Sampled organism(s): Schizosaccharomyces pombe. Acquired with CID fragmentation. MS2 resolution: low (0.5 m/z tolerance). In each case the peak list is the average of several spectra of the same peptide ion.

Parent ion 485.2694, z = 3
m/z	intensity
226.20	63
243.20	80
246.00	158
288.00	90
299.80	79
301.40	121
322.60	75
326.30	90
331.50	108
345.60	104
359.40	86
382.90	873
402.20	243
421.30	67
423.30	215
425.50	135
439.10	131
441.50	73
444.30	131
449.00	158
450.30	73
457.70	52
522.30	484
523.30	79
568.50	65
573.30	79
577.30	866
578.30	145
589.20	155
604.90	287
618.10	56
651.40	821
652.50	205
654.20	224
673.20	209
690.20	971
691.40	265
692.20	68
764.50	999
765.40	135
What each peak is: 326.30: y5++; 345.60: b6++; 359.40: y3; 382.90: y6++; 402.20: b7++; 457.70: b8-H2O++; 522.30: y4; 577.30: b5; 578.30: b5 isotope; 589.20: y10++; 604.90: b10++; 651.40: y5; 652.50: y5 isotope; 654.20: b11++; 690.20: b6; 764.50: y6; 765.40: y6 isotope
Likeliest peptide: YNIDAILEYIVK
How sure: 99%
Modifications: none; Calculated mass: 1452.7864 Da; Share of listed intensity explained: 72%; Source protein: Eukaryotic translation initiation factor 2 subunit gamma (tif213, Q09130); Taxon: Schizosaccharomyces pombe; Stretches of unproven order: Y1-N2, I3-A5